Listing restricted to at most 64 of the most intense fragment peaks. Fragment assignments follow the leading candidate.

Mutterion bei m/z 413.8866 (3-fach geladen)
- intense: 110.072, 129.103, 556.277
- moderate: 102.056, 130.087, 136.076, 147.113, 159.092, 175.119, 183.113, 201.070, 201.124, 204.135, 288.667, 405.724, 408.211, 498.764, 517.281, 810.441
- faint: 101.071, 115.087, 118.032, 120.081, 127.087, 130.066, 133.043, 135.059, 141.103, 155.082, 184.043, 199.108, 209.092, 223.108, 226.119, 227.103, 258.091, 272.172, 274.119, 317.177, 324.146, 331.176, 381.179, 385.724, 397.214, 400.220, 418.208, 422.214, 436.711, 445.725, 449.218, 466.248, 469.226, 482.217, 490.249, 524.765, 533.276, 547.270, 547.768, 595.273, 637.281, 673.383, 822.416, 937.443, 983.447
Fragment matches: y1 = 147.113, y4 = 517.281, y5 = 673.383, y6 = 810.441, y6^2 = 405.724, y7^2 = 498.764, y8^2 = 556.277, b8^2 = 547.270, y1-18 = 129.103, y1-17 = 130.087, y6-17^2 = 397.214, y7-17^2 = 490.249, y8-17^2 = 547.768, b2-18 = 226.119, b2-17 = 227.103, b7-17^2 = 482.217, precursor-17^3 = 408.211, PC(+57.02) internal = 258.091, WH internal = 324.146, DWHR internal = 595.273, immonium H = 110.072, immonium C(cam) = 133.043, immonium W = 159.092
Ranking:
  KDWHRPC(+57.02)LK, secure
Modified residues: carbamidomethylation on C7
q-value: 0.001
Protein: Cysteine-rich protein 2-like (LOC116297631, A0A6P8I2K4)
Precursor neutral mass: 1238.638 Da
Cleavage: one end was not made by the enzyme
Order taken from the database: P6-L8

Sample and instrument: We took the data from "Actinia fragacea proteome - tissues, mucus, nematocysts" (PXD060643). The origin of the sample is Actinia fragacea. Recorded for this sample: extract: SDT buffer protein extract, trypsin digest. Protease: trypsin. Spectra from Q Exactive HF, fragmentation method HCD.